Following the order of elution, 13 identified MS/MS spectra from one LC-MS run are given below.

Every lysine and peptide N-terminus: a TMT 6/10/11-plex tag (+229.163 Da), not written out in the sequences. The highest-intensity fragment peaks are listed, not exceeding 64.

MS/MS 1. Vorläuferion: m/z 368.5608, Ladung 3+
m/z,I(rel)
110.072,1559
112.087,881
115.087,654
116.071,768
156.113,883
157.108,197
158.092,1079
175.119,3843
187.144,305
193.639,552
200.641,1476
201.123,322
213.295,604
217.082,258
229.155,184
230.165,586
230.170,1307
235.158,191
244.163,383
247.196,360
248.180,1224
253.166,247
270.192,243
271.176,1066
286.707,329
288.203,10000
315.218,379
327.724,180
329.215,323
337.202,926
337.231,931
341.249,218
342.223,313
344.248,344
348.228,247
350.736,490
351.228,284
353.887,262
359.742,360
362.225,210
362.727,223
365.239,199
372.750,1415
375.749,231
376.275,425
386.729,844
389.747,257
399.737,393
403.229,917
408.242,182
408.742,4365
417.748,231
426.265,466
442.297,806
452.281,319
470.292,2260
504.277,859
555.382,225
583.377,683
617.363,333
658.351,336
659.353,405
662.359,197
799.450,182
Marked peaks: [(175.119, "y(1)"), (288.203, "y(2)"), (403.229, "y(3)"), (504.277, "y(4)"), (617.363, "y(5)"), (193.639, "b(1)^2"), (244.163, "b(2)^2"), (351.228, "b(4)^2"), (408.742, "b(5)^2"), (157.108, "y(1)-H2O"), (158.092, "y(1)-NH3"), (270.192, "y(2)-H2O"), (271.176, "y(2)-NH3"), (470.292, "b(2)-NH3"), (235.158, "b(2)-H2O^2"), (583.377, "b(3)-NH3"), (342.223, "b(4)-H2O^2"), (799.450, "b(5)-NH3"), (399.737, "b(5)-H2O^2"), (217.082, "internal TD"), (112.087, "imm(R-NH3)"), (230.170, "tag ion")]
Top hit: RTLTDLR
Estimated probability: 0.99
Alternatives: none in contention
Elemental formula: C44[13C]4H87N14[15N]O14
Calculated mass: 1102.6661 Da
Bond coverage: 6 of 6

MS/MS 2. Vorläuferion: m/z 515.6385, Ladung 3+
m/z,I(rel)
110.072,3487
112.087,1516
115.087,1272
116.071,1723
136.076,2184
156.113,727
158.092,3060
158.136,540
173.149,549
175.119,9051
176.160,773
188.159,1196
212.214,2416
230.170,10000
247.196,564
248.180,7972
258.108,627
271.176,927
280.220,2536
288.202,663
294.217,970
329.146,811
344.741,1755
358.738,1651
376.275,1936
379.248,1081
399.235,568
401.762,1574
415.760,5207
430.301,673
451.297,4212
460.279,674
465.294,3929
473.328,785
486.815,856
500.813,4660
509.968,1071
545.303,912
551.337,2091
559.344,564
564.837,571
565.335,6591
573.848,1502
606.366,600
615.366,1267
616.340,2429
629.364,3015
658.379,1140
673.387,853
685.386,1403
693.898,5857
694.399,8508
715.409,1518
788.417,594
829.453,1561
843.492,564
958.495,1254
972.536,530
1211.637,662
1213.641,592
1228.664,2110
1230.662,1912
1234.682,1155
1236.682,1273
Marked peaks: [(175.119, "y(1)"), (288.202, "y(2)"), (545.303, "y(4)"), (616.340, "y(5)"), (715.409, "y(6)"), (829.453, "y(7)"), (958.495, "y(8)"), (294.217, "b(1)^2"), (358.738, "b(2)^2"), (415.760, "b(3)^2"), (465.294, "b(4)^2"), (500.813, "b(5)^2"), (565.335, "b(6)^2"), (629.364, "b(7)^2"), (158.092, "y(1)-NH3"), (271.176, "y(2)-NH3"), (399.235, "y(3)-NH3"), (509.968, "p-NH3^3"), (329.146, "internal AEQ"), (112.087, "imm(R-NH3)"), (230.170, "tag ion")]
Top hit: KENVAEQLR
Estimated probability: 0.99
Alternatives: none in contention
Elemental formula: C61[13C]8H119N17[15N]2O20
Calculated mass: 1543.9088 Da
Bond coverage: 8 of 8

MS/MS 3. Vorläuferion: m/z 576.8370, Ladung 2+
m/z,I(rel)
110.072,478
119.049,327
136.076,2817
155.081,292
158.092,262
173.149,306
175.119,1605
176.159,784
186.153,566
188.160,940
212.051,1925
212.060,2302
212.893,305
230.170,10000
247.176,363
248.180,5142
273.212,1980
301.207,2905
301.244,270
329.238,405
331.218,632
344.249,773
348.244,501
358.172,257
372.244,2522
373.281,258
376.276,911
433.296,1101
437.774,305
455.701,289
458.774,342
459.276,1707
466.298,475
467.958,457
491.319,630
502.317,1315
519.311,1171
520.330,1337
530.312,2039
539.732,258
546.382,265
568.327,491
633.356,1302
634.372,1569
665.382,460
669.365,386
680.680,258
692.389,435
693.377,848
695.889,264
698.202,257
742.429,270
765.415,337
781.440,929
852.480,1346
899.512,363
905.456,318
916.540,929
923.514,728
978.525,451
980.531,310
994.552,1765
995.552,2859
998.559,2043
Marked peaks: [(376.276, "y(1)"), (433.296, "y(2)"), (520.330, "y(3)"), (634.372, "y(4)"), (781.440, "y(5)"), (852.480, "y(6)"), (301.207, "b(1)"), (372.244, "b(2)"), (519.311, "b(3)"), (633.356, "b(4)"), (502.317, "y(3)-H2O"), (273.212, "a(1)"), (344.249, "a(2)"), (491.319, "a(3)"), (568.327, "p-NH3^2"), (230.170, "tag ion")]
Top hit: AAFNSGK
Estimated probability: 0.99
Alternatives: none in contention
Elemental formula: C46[13C]8H87N11[15N]2O14
Calculated mass: 1151.6705 Da
Bond coverage: 6 of 6

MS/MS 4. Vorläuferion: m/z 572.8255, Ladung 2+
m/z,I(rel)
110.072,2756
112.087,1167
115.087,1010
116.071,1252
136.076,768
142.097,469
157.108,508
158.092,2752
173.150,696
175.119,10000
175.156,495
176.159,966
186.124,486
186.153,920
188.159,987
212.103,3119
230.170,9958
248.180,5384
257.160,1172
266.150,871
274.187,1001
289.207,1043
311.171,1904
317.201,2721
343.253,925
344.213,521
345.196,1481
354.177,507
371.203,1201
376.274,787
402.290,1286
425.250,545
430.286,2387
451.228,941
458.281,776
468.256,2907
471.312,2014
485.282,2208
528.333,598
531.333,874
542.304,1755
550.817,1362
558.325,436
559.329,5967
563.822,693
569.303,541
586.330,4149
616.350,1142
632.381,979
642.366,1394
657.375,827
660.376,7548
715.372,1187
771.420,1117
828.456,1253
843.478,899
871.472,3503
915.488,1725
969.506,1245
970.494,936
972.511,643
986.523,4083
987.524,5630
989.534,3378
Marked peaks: [(175.119, "y(1)"), (274.187, "y(2)"), (485.282, "y(4)"), (586.330, "y(5)"), (715.372, "y(6)"), (828.456, "y(7)"), (317.201, "b(1)"), (430.286, "b(2)"), (559.329, "b(3)"), (660.376, "b(4)"), (871.472, "b(6)"), (157.108, "y(1)-H2O"), (158.092, "y(1)-NH3"), (257.160, "y(2)-NH3"), (371.203, "y(3)-NH3"), (468.256, "y(4)-NH3"), (569.303, "y(5)-NH3"), (642.366, "b(4)-H2O"), (289.207, "a(1)"), (402.290, "a(2)"), (531.333, "a(3)"), (632.381, "a(4)"), (843.478, "a(6)"), (563.822, "p-H2O^2"), (212.103, "internal PN"), (311.171, "internal PNV"), (112.087, "imm(R-NH3)"), (230.170, "tag ion")]
Top hit: SIETPNVR
Estimated probability: 0.99
Alternatives: none in contention
Elemental formula: C46[13C]4H86N13[15N]O16
Calculated mass: 1143.6451 Da
Bond coverage: 6 of 7

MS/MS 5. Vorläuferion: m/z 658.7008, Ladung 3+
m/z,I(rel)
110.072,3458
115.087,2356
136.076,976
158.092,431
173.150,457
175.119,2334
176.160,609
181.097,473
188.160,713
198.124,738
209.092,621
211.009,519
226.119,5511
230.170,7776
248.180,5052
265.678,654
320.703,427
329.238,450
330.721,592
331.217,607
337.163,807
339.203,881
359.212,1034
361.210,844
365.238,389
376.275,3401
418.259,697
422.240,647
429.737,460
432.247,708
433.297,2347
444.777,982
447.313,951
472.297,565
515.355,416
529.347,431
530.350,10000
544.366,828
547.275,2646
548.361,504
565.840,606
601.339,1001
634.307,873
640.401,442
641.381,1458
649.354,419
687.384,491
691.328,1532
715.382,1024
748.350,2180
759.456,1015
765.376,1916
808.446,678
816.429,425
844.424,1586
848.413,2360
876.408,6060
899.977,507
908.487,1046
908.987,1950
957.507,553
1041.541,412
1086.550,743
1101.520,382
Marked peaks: [(175.119, "y(1)"), (330.721, "y(3)^2"), (444.777, "y(5)^2"), (565.840, "y(7)^2"), (687.384, "y(9)^2"), (808.446, "y(11)^2"), (359.212, "b(1)"), (472.297, "b(2)"), (601.339, "b(3)"), (715.382, "b(4)"), (844.424, "b(5)"), (957.507, "b(6)"), (1086.550, "b(7)"), (158.092, "y(1)-NH3"), (515.355, "y(2)-NH3"), (331.217, "a(1)"), (816.429, "a(5)"), (230.170, "tag ion")]
Top hit: ELENELEVEQKR
Estimated probability: 0.90
Alternatives: none in contention
Elemental formula: C79[13C]8H146N20[15N]2O29
Calculated mass: 1973.0835 Da
Bond coverage: 9 of 11

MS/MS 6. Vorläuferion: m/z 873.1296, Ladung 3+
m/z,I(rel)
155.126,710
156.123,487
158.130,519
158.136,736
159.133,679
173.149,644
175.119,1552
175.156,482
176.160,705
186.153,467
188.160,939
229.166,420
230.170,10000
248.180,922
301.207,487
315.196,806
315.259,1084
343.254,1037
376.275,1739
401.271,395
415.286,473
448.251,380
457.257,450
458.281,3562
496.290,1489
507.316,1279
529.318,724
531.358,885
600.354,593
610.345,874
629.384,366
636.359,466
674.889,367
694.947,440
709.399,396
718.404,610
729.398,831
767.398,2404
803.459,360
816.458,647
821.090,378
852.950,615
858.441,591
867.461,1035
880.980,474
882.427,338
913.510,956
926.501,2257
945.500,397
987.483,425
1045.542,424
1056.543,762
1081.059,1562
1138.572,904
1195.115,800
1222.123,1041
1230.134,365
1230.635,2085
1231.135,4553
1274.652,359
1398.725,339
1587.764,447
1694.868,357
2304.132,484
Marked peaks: [(175.119, "y(1)"), (448.251, "y(4)"), (496.290, "y(7)^2"), (610.345, "y(9)^2"), (852.950, "y(14)^2"), (1081.059, "y(18)^2"), (301.207, "b(1)"), (913.510, "b(6)"), (457.257, "b(6)^2"), (1398.725, "b(11)"), (867.461, "p-NH3^3"), (230.170, "tag ion")]
Top hit: ARPFPDGLAEDIDKGEVSSR
Estimated probability: 0.90
Alternatives: none in contention
Elemental formula: C108[13C]8H187N29[15N]2O37
Calculated mass: 2616.3913 Da
Bond coverage: 7 of 19

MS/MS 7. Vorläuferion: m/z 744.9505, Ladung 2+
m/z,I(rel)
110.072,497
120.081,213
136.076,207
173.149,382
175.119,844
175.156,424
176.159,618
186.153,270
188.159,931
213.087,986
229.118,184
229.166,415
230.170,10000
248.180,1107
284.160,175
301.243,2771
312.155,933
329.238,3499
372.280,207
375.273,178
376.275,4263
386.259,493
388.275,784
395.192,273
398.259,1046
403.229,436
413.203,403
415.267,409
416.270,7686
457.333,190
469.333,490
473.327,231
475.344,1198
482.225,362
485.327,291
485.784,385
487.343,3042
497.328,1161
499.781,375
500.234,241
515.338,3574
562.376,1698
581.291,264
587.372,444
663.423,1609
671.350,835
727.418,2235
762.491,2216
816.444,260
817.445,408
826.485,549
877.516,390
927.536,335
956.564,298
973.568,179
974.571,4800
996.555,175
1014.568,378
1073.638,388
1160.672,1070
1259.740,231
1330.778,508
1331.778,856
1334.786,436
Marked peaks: [(376.275, "y(1)"), (475.344, "y(2)"), (562.376, "y(3)"), (663.423, "y(4)"), (762.491, "y(5)"), (877.516, "y(6)"), (974.571, "y(7)"), (1073.638, "y(8)"), (1160.672, "y(9)"), (329.238, "b(1)"), (416.270, "b(2)"), (515.338, "b(3)"), (727.418, "b(5)"), (826.485, "b(6)"), (927.536, "b(7)"), (1014.568, "b(8)"), (457.333, "y(2)-H2O"), (956.564, "y(7)-H2O"), (398.259, "b(2)-H2O"), (497.328, "b(3)-H2O"), (996.555, "b(8)-H2O"), (301.243, "a(1)"), (388.275, "a(2)"), (487.343, "a(3)"), (213.087, "internal PD"), (284.160, "internal SVP"), (312.155, "internal VPD"), (413.203, "internal PDVT"), (500.234, "internal PDVTS"), (230.170, "tag ion")]
Top hit: VSVPDVTSVK
Estimated probability: 0.99
Alternatives: none in contention
Elemental formula: C61[13C]8H119N13[15N]2O20
Calculated mass: 1487.8965 Da
Bond coverage: 9 of 9

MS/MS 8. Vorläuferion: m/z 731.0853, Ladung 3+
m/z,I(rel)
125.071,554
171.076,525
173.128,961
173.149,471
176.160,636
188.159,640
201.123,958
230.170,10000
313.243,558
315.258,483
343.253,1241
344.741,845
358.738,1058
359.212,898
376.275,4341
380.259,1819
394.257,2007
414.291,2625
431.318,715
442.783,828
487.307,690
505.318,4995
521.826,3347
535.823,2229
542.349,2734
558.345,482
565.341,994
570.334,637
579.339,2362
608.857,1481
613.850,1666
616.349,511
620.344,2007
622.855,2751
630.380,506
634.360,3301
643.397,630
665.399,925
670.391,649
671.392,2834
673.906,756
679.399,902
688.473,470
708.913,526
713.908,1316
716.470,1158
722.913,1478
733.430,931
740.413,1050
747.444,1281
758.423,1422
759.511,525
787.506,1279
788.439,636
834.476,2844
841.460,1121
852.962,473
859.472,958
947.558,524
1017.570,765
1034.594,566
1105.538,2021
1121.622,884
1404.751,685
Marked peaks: [(376.275, "y(1)"), (505.318, "y(2)"), (634.360, "y(3)"), (747.444, "y(4)"), (834.476, "y(5)"), (947.558, "y(6)"), (1034.594, "y(7)"), (1121.622, "y(8)"), (1404.751, "y(10)"), (359.212, "b(1)"), (716.470, "b(2)"), (358.738, "b(2)^2"), (787.506, "b(3)"), (394.257, "b(3)^2"), (442.783, "b(4)^2"), (535.823, "b(5)^2"), (579.339, "b(6)^2"), (622.855, "b(7)^2"), (679.399, "b(8)^2"), (722.913, "b(9)^2"), (487.307, "y(2)-H2O"), (616.349, "y(3)-H2O"), (1017.570, "y(7)-NH3"), (570.334, "b(6)-H2O^2"), (613.850, "b(7)-H2O^2"), (670.391, "b(8)-H2O^2"), (713.908, "b(9)-H2O^2"), (688.473, "a(2)"), (759.511, "a(3)"), (173.128, "internal SL-CO"), (201.123, "internal SL"), (230.170, "tag ion")]
Top hit: EKAPWSSLSIEEK
Estimated probability: 0.99
Alternatives: none in contention
Elemental formula: C91[13C]12H166N19[15N]3O29
Calculated mass: 2190.2505 Da
Bond coverage: 12 of 12

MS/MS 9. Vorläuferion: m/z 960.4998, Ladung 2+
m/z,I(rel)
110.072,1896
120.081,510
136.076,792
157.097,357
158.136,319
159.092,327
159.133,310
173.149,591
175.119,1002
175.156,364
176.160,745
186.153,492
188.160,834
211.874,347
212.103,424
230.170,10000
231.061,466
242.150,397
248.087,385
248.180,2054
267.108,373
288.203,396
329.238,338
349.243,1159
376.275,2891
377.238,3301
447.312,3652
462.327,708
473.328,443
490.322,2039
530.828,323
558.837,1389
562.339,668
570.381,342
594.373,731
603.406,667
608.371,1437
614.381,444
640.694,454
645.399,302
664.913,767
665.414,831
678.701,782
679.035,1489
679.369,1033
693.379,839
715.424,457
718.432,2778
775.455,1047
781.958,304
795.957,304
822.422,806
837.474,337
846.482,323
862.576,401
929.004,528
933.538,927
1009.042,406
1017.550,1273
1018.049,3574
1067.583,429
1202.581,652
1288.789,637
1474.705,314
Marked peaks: [(376.275, "y(1)"), (447.312, "y(2)"), (562.339, "y(3)"), (693.379, "y(4)"), (822.422, "y(5)"), (1202.581, "y(8)"), (377.238, "b(1)"), (490.322, "b(2)"), (603.406, "b(3)"), (718.432, "b(4)"), (775.455, "b(5)"), (349.243, "a(1)"), (462.327, "a(2)"), (110.072, "imm(H)"), (120.081, "imm(F)"), (159.092, "imm(W)"), (230.170, "tag ion")]
Top hit: FILDGWHEMDAK
Estimated probability: 0.99
Alternatives: none in contention
Elemental formula: C83[13C]8H136N18[15N]2O23S
Calculated mass: 1919.0017 Da
Bond coverage: 10 of 11

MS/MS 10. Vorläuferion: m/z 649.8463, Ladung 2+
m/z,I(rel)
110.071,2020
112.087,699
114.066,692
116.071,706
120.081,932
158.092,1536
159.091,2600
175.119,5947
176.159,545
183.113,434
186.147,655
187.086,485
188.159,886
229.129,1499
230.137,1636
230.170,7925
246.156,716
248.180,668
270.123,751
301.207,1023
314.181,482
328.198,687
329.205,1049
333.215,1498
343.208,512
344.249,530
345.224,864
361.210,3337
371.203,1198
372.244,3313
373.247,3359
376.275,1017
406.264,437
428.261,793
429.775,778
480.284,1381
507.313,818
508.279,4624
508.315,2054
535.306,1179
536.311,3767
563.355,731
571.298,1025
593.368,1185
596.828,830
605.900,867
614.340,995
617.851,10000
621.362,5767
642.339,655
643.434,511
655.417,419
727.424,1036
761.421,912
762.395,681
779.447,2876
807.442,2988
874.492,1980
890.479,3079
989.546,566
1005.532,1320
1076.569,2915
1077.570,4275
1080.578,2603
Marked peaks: [(175.119, "y(1)"), (246.156, "y(2)"), (345.224, "y(3)"), (361.210, "b(1)"), (508.279, "b(2)"), (621.362, "b(3)"), (807.442, "b(4)"), (158.092, "y(1)-NH3"), (229.129, "y(2)-NH3"), (328.198, "y(3)-NH3"), (428.261, "y(4)-CH4SO"), (614.340, "y(5)-CH4SO"), (727.424, "y(6)-CH4SO"), (874.492, "y(7)-CH4SO"), (890.479, "b(5)-CH4SO"), (989.546, "b(6)-CH4SO"), (333.215, "a(1)"), (480.284, "a(2)"), (593.368, "a(3)"), (779.447, "a(4)"), (617.851, "p-CH4SO^2"), (112.087, "imm(R-NH3)"), (120.081, "imm(F)"), (159.091, "imm(W)"), (230.170, "tag ion")]
Top hit: MFLWM(ox)VAR
Estimated probability: 0.99
Alternatives: none in contention
Elemental formula: C58[13C]4H96N13[15N]O12S2
Calculated mass: 1297.6878 Da
Bond coverage: 7 of 7

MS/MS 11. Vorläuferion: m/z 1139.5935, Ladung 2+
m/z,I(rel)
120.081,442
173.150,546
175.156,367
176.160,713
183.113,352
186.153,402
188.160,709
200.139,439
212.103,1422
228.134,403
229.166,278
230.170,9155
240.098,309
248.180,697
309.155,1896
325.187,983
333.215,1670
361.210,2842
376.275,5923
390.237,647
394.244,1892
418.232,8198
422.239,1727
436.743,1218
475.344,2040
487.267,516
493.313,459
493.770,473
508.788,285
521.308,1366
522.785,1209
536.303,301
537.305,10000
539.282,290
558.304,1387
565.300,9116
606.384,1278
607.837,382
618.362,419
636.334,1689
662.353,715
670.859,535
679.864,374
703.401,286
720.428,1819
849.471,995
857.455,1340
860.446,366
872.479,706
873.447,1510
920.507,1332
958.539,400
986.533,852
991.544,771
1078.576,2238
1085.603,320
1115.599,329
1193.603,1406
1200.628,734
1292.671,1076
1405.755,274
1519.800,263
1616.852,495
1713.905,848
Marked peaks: [(376.275, "y(1)"), (475.344, "y(2)"), (606.384, "y(3)"), (720.428, "y(4)"), (849.471, "y(5)"), (920.507, "y(6)"), (991.544, "y(7)"), (1078.576, "y(8)"), (1193.603, "y(9)"), (1292.671, "y(10)"), (1405.755, "y(11)"), (1519.800, "y(12)"), (1616.852, "y(13)"), (1713.905, "y(14)"), (857.455, "y(14)^2"), (361.210, "b(1)"), (418.232, "b(2)"), (565.300, "b(3)"), (662.353, "b(4)"), (873.447, "b(6)"), (986.533, "b(7)"), (1085.603, "b(8)"), (1200.628, "b(9)"), (703.401, "y(4)-NH3"), (333.215, "a(1)"), (390.237, "a(2)"), (537.305, "a(3)"), (958.539, "a(7)"), (200.139, "internal NI-CO"), (212.103, "internal PN"), (228.134, "internal NI"), (309.155, "internal PPN"), (325.187, "internal PNI"), (422.239, "internal PPNI"), (521.308, "internal PPNIV"), (539.282, "internal PNIVD"), (636.334, "internal PPNIVD"), (120.081, "imm(F)"), (230.170, "tag ion")]
Top hit: MGFPPNIVDSAAENMVK
Estimated probability: 0.99
Alternatives: none in contention
Elemental formula: C95[13C]8H166N22[15N]2O29S2
Calculated mass: 2277.1903 Da
Bond coverage: 16 of 16

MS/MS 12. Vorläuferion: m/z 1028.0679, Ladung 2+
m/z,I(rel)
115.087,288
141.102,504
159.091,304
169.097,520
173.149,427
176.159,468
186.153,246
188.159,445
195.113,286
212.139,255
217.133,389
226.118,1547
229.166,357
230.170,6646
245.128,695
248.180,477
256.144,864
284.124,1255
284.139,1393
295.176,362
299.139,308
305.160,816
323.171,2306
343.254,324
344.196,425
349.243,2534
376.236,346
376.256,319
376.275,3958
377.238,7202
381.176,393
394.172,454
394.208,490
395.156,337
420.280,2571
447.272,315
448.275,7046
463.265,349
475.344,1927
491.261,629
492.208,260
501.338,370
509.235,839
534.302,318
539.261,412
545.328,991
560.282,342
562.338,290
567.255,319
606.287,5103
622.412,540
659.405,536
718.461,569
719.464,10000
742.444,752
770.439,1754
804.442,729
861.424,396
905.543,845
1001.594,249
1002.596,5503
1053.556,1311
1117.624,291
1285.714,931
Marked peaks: [(376.275, "y(1)"), (475.344, "y(2)"), (622.412, "y(3)"), (719.464, "y(4)"), (905.543, "y(5)"), (1002.596, "y(6)"), (1117.624, "y(7)"), (1285.714, "y(9)"), (804.442, "y(12)^2"), (377.238, "b(1)"), (448.275, "b(2)"), (545.328, "b(3)"), (770.439, "b(5)"), (1053.556, "b(8)"), (349.243, "a(1)"), (420.280, "a(2)"), (742.444, "a(5)"), (141.102, "internal AP-CO"), (169.097, "internal AP"), (195.113, "internal PP"), (217.133, "internal PF-CO"), (226.118, "internal PQ"), (245.128, "internal PF"), (256.144, "internal PW-CO"), (284.124, "internal PAD"), (284.139, "internal PW"), (323.171, "internal PPQ"), (344.196, "internal PFV"), (381.176, "internal PADP"), (394.208, "internal APPQ"), (491.261, "internal PPQPA"), (509.235, "internal PQPAD"), (567.255, "internal PADPW"), (606.287, "internal PPQPAD"), (159.091, "imm(W)"), (230.170, "tag ion")]
Top hit: FAPPQPADPWPFVK
Estimated probability: 0.99
Alternatives: none in contention
Elemental formula: C96[13C]8H149N19[15N]2O22
Calculated mass: 2054.1395 Da
Bond coverage: 11 of 13

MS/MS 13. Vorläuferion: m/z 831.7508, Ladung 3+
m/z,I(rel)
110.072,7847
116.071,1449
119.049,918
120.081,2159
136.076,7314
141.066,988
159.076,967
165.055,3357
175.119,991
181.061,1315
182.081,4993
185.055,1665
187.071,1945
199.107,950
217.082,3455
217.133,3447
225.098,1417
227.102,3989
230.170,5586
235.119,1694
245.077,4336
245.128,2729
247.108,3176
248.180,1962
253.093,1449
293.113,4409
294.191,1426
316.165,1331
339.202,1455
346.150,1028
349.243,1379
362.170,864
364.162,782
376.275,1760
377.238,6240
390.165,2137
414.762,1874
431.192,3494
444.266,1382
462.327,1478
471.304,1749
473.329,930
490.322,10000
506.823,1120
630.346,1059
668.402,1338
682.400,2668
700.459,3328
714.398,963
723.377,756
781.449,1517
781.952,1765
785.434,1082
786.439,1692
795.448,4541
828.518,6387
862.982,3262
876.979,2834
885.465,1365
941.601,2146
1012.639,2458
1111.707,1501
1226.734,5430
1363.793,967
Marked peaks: [(182.081, "y(1)"), (377.238, "b(1)"), (490.322, "b(2)"), (700.459, "b(4)"), (828.518, "b(5)"), (941.601, "b(6)"), (1012.639, "b(7)"), (1111.707, "b(8)"), (1226.734, "b(9)"), (1363.793, "b(10)"), (682.400, "b(10)^2"), (795.448, "b(12)^2"), (876.979, "b(13)^2"), (293.113, "y(2)-H2O"), (786.439, "b(12)-H2O^2"), (349.243, "a(1)"), (462.327, "a(2)"), (159.076, "internal AD-CO"), (187.071, "internal AD"), (199.107, "internal PE-CO"), (217.082, "internal DE-CO"), (217.133, "internal PF-CO"), (225.098, "internal DH-CO"), (227.102, "internal PE"), (235.119, "internal HP"), (245.077, "internal DE"), (245.128, "internal PF"), (253.093, "internal DH"), (316.165, "internal PFA"), (339.202, "internal PLQ"), (346.150, "internal HPE-H2O"), (364.162, "internal HPE"), (390.165, "internal PEY"), (431.192, "internal PFAD"), (110.072, "imm(H)"), (120.081, "imm(F)"), (136.076, "imm(Y)"), (230.170, "tag ion")]
Top hit: FLPLQIAVDHPEYPFADEY
Estimated probability: 0.99
Alternatives: none in contention
Elemental formula: C117[13C]4H170N23[15N]O33
Calculated mass: 2492.2467 Da
Bond coverage: 12 of 18

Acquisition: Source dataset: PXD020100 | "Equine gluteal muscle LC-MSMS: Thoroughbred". Origin (species): Equus caballus. Snap-frozen gluteus medius lysed in RIPA with protease inhibitors, FASP trypsin digestion, TMT11 labelling, fractionation, 125 min PepMap RSLC nanoLC, Q Exactive HF-X, top-20 HCD (120k MS1, 45k MS2). Sample conditions: strain: Thoroughbred; material: gluteus medius muscle; mixed groups: 5 RER-susceptible and 5 control horses in one TMT11 multiplex. The proteins were cleaved with trypsin.